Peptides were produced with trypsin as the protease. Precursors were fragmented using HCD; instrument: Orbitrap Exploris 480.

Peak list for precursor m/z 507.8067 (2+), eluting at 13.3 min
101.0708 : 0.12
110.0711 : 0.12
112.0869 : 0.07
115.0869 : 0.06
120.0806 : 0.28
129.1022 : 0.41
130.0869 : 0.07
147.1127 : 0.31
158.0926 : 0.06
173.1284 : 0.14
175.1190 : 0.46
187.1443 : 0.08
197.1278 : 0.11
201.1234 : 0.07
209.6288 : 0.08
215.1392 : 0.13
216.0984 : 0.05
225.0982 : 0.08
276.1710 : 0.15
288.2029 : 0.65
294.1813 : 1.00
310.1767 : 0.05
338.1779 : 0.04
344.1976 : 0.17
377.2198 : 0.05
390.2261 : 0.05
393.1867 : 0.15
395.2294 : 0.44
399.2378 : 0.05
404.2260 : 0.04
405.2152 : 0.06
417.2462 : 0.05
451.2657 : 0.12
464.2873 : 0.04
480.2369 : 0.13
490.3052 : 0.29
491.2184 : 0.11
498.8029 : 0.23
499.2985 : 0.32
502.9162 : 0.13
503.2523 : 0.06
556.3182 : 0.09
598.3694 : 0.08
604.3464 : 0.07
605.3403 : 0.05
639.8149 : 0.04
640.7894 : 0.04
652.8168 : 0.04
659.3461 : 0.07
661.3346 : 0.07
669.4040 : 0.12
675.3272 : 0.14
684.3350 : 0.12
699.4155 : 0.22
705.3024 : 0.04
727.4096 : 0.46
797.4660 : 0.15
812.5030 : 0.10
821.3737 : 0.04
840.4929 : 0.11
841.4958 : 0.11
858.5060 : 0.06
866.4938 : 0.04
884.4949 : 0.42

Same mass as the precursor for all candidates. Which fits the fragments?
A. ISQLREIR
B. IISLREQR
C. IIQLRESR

A, namely ISQLREIR.

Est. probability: 0.99
Explained peaks: {"y2": 288.2029, "b6": 727.4096, "y1": 175.1190, "y7-17": 884.4949, "precursor-17(2+)": 499.2985, "precursor-18(2+)": 498.8029, "a6": 699.4155, "y6-17": 797.4660, "a2": 173.1284, "y5-17": 669.4040, "imm Q": 101.0708, "y7(2+)": 451.2657, "b7 iso1": 841.4958, "b7": 840.4929, "a7": 812.5030, "y4-17": 556.3182, "b5": 598.3694, "b2": 201.1234, "imm R-17": 112.0869, "y1-17": 158.0926, "y3-18": 399.2378, "y3": 417.2462}